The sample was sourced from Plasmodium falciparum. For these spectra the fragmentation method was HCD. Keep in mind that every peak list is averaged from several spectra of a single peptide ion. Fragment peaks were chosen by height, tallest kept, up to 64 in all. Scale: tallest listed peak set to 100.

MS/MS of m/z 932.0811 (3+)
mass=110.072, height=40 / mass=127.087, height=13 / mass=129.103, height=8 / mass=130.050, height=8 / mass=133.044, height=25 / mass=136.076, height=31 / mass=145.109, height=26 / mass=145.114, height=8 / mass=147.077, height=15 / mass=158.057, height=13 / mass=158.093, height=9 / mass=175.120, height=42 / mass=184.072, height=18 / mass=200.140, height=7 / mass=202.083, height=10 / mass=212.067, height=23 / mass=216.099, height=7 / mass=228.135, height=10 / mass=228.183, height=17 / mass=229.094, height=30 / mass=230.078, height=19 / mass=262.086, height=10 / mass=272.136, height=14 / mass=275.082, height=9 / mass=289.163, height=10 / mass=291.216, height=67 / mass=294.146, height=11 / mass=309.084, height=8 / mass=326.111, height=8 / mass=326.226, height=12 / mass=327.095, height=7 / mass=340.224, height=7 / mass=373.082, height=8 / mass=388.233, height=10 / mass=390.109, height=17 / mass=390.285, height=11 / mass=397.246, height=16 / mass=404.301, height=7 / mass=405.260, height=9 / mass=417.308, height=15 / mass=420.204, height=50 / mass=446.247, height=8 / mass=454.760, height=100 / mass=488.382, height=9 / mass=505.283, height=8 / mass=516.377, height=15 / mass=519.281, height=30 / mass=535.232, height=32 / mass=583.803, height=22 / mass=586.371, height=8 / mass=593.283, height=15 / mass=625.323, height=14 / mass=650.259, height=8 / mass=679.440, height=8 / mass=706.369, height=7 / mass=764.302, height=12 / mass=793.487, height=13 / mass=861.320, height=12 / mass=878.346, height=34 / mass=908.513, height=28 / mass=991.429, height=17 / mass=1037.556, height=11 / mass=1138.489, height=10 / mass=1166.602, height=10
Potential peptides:
1. (+144.10)-K(+144.10)VYNDEETC(+57.02)NDFINNDDMNR (confident, 99%)
Modifications: an iTRAQ 4-plex tag on the N-terminus, an iTRAQ 4-plex tag on K1 and carbamidomethylation on C9
Explained intensity: 67%
Bonds covered: 16 of 19
Peaks accounted for:
mass=110.072, height=40 (?) / mass=127.087, height=13 (?) / mass=129.103, height=8 (?) / mass=130.050, height=8 (?) / mass=133.044, height=25 (immonium C(cam)) / mass=136.076, height=31 (immonium Y) / mass=145.109, height=26 (whole tag) / mass=145.114, height=8 (?) / mass=147.077, height=15 (?) / mass=158.057, height=13 (?) / mass=158.093, height=9 (y1-NH3) / mass=175.120, height=42 (y1) / mass=184.072, height=18 (?) / mass=200.140, height=7 (int. IN-CO) / mass=202.083, height=10 (int. ND-CO) / mass=212.067, height=23 (?) / mass=216.099, height=7 (?) / mass=228.135, height=10 (int. IN) / mass=228.183, height=17 (?) / mass=229.094, height=30 (int. NN) / mass=230.078, height=19 (int. ND) / mass=262.086, height=10 (int. TC(+57.02)) / mass=272.136, height=14 (y2-NH3) / mass=275.082, height=9 (int. C(+57.02)N) / mass=289.163, height=10 (y2) / mass=291.216, height=67 (?) / mass=294.146, height=11 (?) / mass=309.084, height=8 (?) / mass=326.111, height=8 (?) / mass=326.226, height=12 (?) / mass=327.095, height=7 (?) / mass=340.224, height=7 (b3(2+)) / mass=373.082, height=8 (?) / mass=388.233, height=10 (?) / mass=390.109, height=17 (int. C(+57.02)ND) / mass=390.285, height=11 (?) / mass=397.246, height=16 (b4(2+)) / mass=404.301, height=7 (?) / mass=405.260, height=9 (?) / mass=417.308, height=15 (b1) / mass=420.204, height=50 (y3) / mass=446.247, height=8 (b5-NH3(2+)) / mass=454.760, height=100 (b5(2+)) / mass=488.382, height=9 (a2) / mass=505.283, height=8 (?) / mass=516.377, height=15 (b2) / mass=519.281, height=30 (b6(2+)) / mass=535.232, height=32 (y4) / mass=583.803, height=22 (b7(2+)) / mass=586.371, height=8 (?) / mass=593.283, height=15 (?) / mass=625.323, height=14 (b8-H2O(2+)) / mass=650.259, height=8 (y5) / mass=679.440, height=8 (b3) / mass=706.369, height=7 (?) / mass=764.302, height=12 (y6) / mass=793.487, height=13 (b4) / mass=861.320, height=12 (y7-NH3) / mass=878.346, height=34 (y7) / mass=908.513, height=28 (b5) / mass=991.429, height=17 (y8) / mass=1037.556, height=11 (b6) / mass=1138.489, height=10 (y9) / mass=1166.602, height=10 (b7)